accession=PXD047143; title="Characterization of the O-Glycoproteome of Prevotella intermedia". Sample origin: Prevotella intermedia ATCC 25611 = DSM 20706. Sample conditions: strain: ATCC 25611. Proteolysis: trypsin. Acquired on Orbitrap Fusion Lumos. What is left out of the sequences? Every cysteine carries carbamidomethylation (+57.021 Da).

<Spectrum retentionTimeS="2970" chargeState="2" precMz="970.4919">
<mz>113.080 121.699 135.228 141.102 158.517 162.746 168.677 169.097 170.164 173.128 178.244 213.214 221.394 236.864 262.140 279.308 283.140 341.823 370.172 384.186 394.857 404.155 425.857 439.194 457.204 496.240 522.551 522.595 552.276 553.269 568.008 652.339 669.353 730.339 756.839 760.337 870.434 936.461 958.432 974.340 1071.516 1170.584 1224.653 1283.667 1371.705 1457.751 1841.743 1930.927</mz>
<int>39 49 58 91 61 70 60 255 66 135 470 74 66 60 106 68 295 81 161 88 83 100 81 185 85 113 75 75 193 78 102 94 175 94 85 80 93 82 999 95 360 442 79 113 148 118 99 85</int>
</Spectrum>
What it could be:
1. TVPANSSIVLPMSFYADK	99%
Mods: none
Chemical formula: C88H138N20O27S
Monoisotopic mass: 1938.9761 Da
Share of listed intensity explained: 52%
Bond coverage: 8 of 17
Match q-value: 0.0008
Precursor neutral mass: 1938.969 Da
Peptide ends: one end was not made by the enzyme
Interpreted peaks:
141.102	internal PA-CO
169.097	internal PA
173.128	a2
262.140	y2
283.140	internal PAN
370.172	internal PANS
457.204	internal PANSS
496.240	y4
552.276	b6-H2O
730.339	y6
870.434	y16++
958.432	y8
1071.516	y9
1170.584	y10
1283.667	y11